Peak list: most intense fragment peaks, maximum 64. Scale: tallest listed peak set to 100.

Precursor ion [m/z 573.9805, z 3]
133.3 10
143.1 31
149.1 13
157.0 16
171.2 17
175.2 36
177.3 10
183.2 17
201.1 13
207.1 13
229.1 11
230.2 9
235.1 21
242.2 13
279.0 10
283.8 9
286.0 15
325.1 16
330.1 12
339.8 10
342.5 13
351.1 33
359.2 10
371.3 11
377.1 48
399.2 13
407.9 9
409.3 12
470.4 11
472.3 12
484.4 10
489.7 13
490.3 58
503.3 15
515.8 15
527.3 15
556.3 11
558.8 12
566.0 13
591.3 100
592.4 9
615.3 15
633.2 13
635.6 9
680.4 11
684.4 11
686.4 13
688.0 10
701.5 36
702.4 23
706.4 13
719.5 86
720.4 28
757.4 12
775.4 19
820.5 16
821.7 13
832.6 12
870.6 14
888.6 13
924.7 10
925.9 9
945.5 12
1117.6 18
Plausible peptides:
1. AAISFLGDLIQTISDR | firm
Theoretical neutral mass: 1718.9203 Da
Error: -0.4 ppm
Explained intensity: 44%
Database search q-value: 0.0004
Order not fixed by the main ion series: I3-L6, G7-D8, T12-I13, S14-D15
Peak assignments: {"b2": 143.1, "y1": 175.2, "y3-H2O": 359.2, "y3": 377.1, "b5-H2O or y4-H2O": 472.3, "y4 or b5": 490.3, "b11-H2O^2+": 556.3, "y5": 591.3, "y5 iso1": 592.4, "y6": 719.5, "y6 iso1": 720.4, "b8-H2O": 757.4, "b8": 775.4, "y7": 832.6, "b9": 888.6, "y8": 945.5, "y10": 1117.6}

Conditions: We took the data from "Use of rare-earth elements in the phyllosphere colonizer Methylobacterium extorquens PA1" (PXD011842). Organism of origin: Methylorubrum extorquens PA1. Conditions of this sample: strain: PA1; material: bacterial cells. Protein cleavage by trypsin. Note that the data were acquired on Orbitrap Fusion with HCD fragmentation. Expect fragment mass errors of up to 0.5 m/z.